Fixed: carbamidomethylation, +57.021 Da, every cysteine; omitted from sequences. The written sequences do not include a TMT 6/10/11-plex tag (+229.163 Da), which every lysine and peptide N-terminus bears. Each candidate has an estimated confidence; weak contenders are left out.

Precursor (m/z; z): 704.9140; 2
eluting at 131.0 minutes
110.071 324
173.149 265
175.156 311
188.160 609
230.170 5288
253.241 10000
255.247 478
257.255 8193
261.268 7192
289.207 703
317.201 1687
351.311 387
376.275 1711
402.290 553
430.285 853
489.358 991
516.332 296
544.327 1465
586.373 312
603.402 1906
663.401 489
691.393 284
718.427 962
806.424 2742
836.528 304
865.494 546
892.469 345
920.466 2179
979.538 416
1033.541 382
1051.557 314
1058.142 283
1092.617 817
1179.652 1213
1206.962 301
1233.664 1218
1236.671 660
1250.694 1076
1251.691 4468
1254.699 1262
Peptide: SLNFDNLK (confidence 0.99)
Elemental formula: C58[13C]8H107N13[15N]2O18 | Monoisotopic mass: 1407.8128 Da | Bond coverage: 7 of 7 | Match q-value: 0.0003 | Residues the ladder does not order: none
Marked peaks:
y1+ +K	376.275
y2+ +L	489.358
y3+ +N	603.402
y4+ +D	718.427
y5+ +F	865.494
y6+ +N	979.538
y7+ +L	1092.617
b1+ +S	317.201
b2+ +L	430.285
b3+ +N	544.327
b4+ +F	691.393
b5+ +D	806.424
b6+ +N	920.466
b7+ +L	1033.541
y3-NH3+	586.373
a1+	289.207
a2+	402.290
a3+	516.332
a4+	663.401
a6+	892.469
tag ion	230.170

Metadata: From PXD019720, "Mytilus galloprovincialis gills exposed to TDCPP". The sample originates from Mytilus galloprovincialis. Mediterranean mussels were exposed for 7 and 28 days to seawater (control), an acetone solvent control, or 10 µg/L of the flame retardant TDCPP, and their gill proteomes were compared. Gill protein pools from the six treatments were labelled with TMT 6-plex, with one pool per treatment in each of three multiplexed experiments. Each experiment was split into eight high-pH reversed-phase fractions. Sample conditions: run type: fraction series; material: gills; mixed conditions: control, solvent control (acetone) and TDCPP 10 µg/L at 7 and 28 days; extract: high pH reversed-phase peptide fraction; fraction: fraction 6. Digestion protease: trypsin. The experiment used LTQ Orbitrap Elite as its mass spectrometer.